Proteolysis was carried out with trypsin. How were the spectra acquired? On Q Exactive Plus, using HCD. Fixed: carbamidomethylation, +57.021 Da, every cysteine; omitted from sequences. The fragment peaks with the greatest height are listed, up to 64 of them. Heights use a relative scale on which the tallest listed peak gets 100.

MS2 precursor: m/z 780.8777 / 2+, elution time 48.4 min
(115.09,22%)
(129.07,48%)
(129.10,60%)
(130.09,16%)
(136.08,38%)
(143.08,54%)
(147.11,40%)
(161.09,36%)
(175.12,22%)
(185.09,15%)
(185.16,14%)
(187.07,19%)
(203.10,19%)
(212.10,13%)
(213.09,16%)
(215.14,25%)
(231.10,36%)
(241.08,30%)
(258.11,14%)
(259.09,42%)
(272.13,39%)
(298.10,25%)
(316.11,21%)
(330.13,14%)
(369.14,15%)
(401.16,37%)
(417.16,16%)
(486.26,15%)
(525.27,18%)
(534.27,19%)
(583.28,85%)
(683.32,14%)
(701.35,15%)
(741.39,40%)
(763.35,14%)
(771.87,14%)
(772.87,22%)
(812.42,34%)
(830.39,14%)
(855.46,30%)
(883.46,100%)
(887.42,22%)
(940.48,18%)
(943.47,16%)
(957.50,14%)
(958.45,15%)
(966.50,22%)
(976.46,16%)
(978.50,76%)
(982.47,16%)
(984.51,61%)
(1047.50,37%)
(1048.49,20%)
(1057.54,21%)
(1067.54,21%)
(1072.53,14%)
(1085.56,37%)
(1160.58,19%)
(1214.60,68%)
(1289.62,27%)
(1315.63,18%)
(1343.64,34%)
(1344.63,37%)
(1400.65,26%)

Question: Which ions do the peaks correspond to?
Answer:
- y2, 161.09
- y10, 976.46
- y11, 1047.50
- y12, 1160.58
- y13, 1289.62
- b2, 143.08
- b3, 272.13
- b4, 401.16
- b7, 741.39
- b8, 812.42
- b9, 883.46
- b10, 984.51
- b11, 1085.56
- b12, 1214.60
- b13, 1343.64
- b14, 1400.65
- y10-H2O, 958.45
- b10-H2O, 966.50
- b11-H2O, 1067.54
- b11-H2O 2+, 534.27
- a2, 115.09
- a9, 855.46
- precursor-H2O 2+, 771.87
- internal GA, 129.07
- internal TT-H2O, 185.09
- internal EG, 187.07
- internal TT, 203.10
- internal TE-H2O, 213.09
- internal TE, 231.10
- internal EE-H2O, 241.08
- internal EGA, 258.11
- internal EE, 259.09
- internal EEG-H2O, 298.10
- internal EEG, 316.11
- internal AEE, 330.13
- internal TEEG, 417.16
- b13 isotope, 1344.63

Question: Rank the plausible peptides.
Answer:
1. AAEEIARAATTEEGAA	99%